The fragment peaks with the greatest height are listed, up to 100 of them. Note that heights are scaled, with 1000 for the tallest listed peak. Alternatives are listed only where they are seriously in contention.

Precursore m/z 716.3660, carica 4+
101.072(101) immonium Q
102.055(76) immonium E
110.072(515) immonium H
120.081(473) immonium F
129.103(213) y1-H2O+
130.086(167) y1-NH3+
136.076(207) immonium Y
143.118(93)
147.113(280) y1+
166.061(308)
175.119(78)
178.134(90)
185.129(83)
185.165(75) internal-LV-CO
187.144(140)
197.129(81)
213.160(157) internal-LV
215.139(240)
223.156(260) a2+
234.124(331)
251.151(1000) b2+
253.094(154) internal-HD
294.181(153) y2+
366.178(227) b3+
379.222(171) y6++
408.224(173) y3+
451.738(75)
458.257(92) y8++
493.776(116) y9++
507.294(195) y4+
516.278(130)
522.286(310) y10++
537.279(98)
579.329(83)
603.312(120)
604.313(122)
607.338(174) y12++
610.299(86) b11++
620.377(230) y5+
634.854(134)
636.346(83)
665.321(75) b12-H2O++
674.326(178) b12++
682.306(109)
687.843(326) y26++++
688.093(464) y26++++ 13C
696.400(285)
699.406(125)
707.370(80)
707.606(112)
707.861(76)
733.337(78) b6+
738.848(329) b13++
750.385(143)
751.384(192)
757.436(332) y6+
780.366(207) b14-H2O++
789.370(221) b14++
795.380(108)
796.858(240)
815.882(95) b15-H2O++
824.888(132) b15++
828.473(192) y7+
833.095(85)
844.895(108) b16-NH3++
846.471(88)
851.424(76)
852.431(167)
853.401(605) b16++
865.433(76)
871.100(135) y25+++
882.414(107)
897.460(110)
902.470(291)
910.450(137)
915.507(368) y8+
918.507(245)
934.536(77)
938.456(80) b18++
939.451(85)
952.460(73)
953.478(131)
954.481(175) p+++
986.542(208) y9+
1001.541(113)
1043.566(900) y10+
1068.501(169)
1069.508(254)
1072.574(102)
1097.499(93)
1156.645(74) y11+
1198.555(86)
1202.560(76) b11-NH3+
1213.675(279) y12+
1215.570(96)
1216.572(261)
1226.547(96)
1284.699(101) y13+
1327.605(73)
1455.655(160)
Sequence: LHDFGYRGVSSQETAGIGASAHLVNFK picked at isotope +1 (90%)
Calculated monoisotopic mass: 2860.4256 Da
Backbone bonds with an ion: 20 of 26
Source protein: Nicotinamide phosphoribosyltransferase (NAMPT, P43490)
Species: Homo sapiens
Neutral mass: 2861.435 Da (M+1 peak)

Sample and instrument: Material from Homo sapiens was analysed. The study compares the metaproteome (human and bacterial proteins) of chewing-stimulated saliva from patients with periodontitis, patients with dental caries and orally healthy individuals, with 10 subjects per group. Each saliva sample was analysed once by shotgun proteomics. Sample conditions: material: stimulated saliva; extract: LysC and trypsin digest; method: nano-LC C18 reversed phase, Q Exactive HF, top12 DDA HCD. The proteins were cleaved with trypsin. The peptide ions were fragmented by HCD.